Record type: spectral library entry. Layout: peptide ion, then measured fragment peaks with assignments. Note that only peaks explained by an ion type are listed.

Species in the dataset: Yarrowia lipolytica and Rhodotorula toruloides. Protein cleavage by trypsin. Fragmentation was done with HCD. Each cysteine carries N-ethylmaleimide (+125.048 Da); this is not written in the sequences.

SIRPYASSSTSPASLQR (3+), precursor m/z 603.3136
173.1279 : 3.4 a(2)
175.1183 : 3.8 y(1)
303.1773 : 2.5 y(2)
336.1949 : 36.3 y(6)^2
344.6914 : 3.4 b(6)^2
357.2241 : 4.8 b(3)
379.2032 : 2.4 b(7)-H2O^2
379.7108 : 7.1 y(7)^2
388.2079 : 5.5 b(7)^2
416.2613 : 2.9 y(3)
422.7184 : 8.8 b(8)-H2O^2
431.7236 : 4.0 b(8)^2
466.2338 : 4.4 b(9)-H2O^2
503.2925 : 12.3 y(4)
516.7584 : 8.6 b(10)-H2O^2
560.2742 : 15.5 b(11)-H2O^2
574.3293 : 15.5 y(5)
617.3393 : 3.9 b(5)
671.3819 : 100.0 y(6)
688.3763 : 11.0 b(6)
757.3970 : 4.6 b(7)-H2O
758.4135 : 28.8 y(7)
775.4070 : 11.8 b(7)
834.4458 : 3.2 a(8)
844.4317 : 5.4 b(8)-H2O
859.4596 : 11.4 y(8)
862.4389 : 16.1 b(8)
931.4611 : 9.6 b(9)-H2O
946.4951 : 4.1 y(9)
949.4704 : 12.2 b(9)
1032.5078 : 6.8 b(10)-H2O
1050.5161 : 8.0 b(10)
1109.5518 : 3.7 a(11)
1119.5410 : 2.6 b(11)-H2O
1137.5488 : 12.4 b(11)
Assignment confidence: 0.99

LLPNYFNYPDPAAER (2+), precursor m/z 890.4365
120.0795 : 1.4 imm F
136.0746 : 1.6 imm Y
175.1181 : 3.6 y(1)
184.1082 : 1.8 internal-PN-CO
199.1795 : 7.6 a(2)
212.1018 : 18.7 internal-PN
227.1737 : 2.0 b(2)
250.1177 : 1.3 internal-NY-CO
278.1153 : 1.5 internal-NY
375.1655 : 18.5 internal-PNY
425.1794 : 2.3 internal-NYF
488.2501 : 2.6 internal-LPNY
522.2344 : 5.5 internal-PNYF
543.2879 : 52.8 y(5)
601.3389 : 1.8 b(5)
636.2741 : 5.1 internal-PNYFN
658.3152 : 2.7 y(6)
755.3668 : 55.0 y(7)
768.8428 : 8.5 y(13)-NH3^2
777.3539 : 100.0 y(13)^2
799.3411 : 12.3 internal-PNYFNY
833.8927 : 6.8 y(14)^2
918.4300 : 18.8 y(8)
1025.5168 : 1.5 b(8)
1032.4738 : 26.3 y(9)
1179.5402 : 31.3 y(10)
1342.6014 : 14.2 y(11)
1456.6530 : 6.1 y(12)
1553.6959 : 14.1 y(13)
Assignment confidence: 0.99